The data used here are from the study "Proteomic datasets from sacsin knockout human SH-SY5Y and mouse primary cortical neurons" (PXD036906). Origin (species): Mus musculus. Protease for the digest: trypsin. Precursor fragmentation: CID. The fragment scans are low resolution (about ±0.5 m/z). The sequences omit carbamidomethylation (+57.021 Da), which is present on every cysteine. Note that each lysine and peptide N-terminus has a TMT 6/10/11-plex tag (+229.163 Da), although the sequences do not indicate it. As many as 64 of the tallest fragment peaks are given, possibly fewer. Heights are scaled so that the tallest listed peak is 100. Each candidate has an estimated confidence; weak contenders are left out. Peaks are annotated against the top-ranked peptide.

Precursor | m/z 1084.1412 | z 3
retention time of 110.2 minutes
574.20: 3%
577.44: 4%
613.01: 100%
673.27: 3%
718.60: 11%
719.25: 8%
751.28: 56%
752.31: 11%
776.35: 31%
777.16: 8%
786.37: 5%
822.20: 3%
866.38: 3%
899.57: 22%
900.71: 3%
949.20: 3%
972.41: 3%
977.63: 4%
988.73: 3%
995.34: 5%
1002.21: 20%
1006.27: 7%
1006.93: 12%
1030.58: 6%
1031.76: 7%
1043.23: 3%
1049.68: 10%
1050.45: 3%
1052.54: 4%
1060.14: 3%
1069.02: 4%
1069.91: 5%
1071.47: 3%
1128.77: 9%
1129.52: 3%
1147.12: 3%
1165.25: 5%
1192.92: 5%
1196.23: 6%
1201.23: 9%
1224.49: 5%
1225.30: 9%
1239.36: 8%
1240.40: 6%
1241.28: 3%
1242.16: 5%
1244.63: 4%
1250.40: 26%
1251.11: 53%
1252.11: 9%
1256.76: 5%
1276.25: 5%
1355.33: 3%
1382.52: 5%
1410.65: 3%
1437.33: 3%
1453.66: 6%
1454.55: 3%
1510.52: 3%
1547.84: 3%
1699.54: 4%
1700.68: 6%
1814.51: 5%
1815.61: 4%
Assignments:
y7: 751.28
y8 +D: 866.38
y9 +E: 995.34
y11 +ED: 1239.36
y13 +VD: 1453.66
y15 +MD: 1699.54
y16 +D: 1814.51
b3 +STR: 574.20
b9: 1224.49
b9^2+: 613.01
b12^2+ +PDD: 776.35
b14^2+ +MD: 899.57
b16^2+ +VD: 1006.93
b18^2+ +ED: 1128.77
b19^2+ +E: 1192.92
b20^2+ +D: 1250.40
b11^2+ or y13-NH3^2+: 719.25
y7 isotope: 752.31
y11 isotope: 1240.40
y13 isotope: 1454.55
y16 isotope: 1815.61
Top hit: STRPFSGFDPDDMDVDEDEDPFGAFGR (90%)
PTMs: only the fixed ones
Molecular formula: C138[13C]4H201N34[15N]O51S
Monoisotopic mass: 3249.4036 Da
Precursor mass error: -0.6 ppm
Backbone bonds with an ion: 9 of 26
From protein: DnaJ homolog subfamily B member 5 (Dnajb5, O89114)
Residues: 117-143